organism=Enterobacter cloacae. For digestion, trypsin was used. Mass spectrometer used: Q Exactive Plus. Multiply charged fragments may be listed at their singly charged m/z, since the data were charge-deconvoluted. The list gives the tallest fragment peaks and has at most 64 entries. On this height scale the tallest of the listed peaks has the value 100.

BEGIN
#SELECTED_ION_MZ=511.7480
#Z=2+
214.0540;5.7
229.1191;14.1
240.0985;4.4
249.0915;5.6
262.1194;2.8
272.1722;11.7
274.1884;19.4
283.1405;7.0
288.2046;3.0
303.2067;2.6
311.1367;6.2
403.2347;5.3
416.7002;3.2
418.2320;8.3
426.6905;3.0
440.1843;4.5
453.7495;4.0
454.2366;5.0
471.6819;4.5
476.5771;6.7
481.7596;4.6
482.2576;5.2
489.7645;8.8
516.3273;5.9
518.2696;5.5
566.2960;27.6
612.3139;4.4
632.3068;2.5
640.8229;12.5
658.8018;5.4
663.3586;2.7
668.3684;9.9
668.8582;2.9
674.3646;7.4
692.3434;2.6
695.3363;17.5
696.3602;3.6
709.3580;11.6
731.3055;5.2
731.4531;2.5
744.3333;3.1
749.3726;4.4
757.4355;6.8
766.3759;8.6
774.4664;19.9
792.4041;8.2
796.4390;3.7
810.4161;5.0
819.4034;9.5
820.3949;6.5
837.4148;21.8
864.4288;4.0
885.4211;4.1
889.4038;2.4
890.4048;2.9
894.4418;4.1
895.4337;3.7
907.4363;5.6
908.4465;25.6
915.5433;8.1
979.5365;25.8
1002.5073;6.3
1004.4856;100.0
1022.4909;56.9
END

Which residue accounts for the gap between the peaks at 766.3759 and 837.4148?
The residue mass of alanine (A) is 71.0371, which matches the gap of 71.0389.

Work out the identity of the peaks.
b3-NH3 (240.0985), y2 (274.1884), b4-NH3 (311.1367), y3 (403.2347), b5-NH3 (440.1843), y4 (566.2960), y5 (695.3363), b7-H2O (731.3055), y6 (766.3759), y7-H2O (819.4034), y7-NH3 (820.3949), y7 (837.4148), y8 (894.4418), precursor (1022.4909)

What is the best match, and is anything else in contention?
* QGAAEYEVR | 99%